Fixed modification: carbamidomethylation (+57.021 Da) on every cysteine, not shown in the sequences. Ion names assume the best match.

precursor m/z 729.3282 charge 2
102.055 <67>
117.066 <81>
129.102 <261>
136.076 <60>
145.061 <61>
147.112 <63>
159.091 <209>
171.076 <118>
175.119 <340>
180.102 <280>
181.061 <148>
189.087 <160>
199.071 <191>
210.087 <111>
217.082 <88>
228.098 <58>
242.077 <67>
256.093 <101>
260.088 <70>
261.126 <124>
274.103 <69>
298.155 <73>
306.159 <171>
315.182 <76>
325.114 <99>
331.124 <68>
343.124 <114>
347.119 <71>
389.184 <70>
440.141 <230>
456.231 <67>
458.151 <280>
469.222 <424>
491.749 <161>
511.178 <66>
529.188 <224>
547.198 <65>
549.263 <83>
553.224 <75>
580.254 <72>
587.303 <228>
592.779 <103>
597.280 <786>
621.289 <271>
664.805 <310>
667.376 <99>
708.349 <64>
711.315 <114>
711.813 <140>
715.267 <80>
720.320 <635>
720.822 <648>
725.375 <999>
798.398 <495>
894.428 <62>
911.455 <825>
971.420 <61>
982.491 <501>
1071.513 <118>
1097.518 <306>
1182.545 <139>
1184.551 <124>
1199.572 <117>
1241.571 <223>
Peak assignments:
102.055,a1
117.066,internal SG-28
136.076,immonium Y
145.061,internal SG
159.091,immonium W
175.119,y1
189.087,a2
199.071,b2-18
217.082,b2
242.077,internal GSD-18
256.093,b3-18
260.088,internal GSD
274.103,b3
306.159,y2
315.182,internal WK
331.124,internal GSDA
343.124,b4-18
347.119,internal SGSD
456.231,y6(2+)
458.151,b5-18
469.222,y3
491.749,y7(2+)
529.188,b6-18
547.198,b6
549.263,y8(2+)
580.254,y4-17
592.779,y9(2+)
597.280,y4
621.289,y10(2+)
664.805,y11(2+)
708.349,y5-17
715.267,b7-18
720.320,precursor-18(2+)
720.822,precursor-18(2+) M+1
725.375,y5
894.428,y6-17
911.455,y6
971.420,b9-18
982.491,y7
1097.518,y8
1184.551,y9
1241.571,y10
Match: ESGSDAWKQYMR
Match probability: 99%
Formula: C62H92N18O21S; Monoisotopic mass: 1456.6405 Da; Matched intensity: 75%; Protein match: Alpha-aminoadipic semialdehyde dehydrogenase (ALDH7A1, P49419); Position in protein: 507-518; Residues the ladder does not order: none

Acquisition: Sample source (organism): Homo sapiens. Recorded for this sample: material: right atrium biopsy; clinical group: mitral valve regurgitation; fraction: 1. Proteins were subjected to digestion with trypsin. Mass spectrometer: Q Exactive. Fragmentation method: HCD.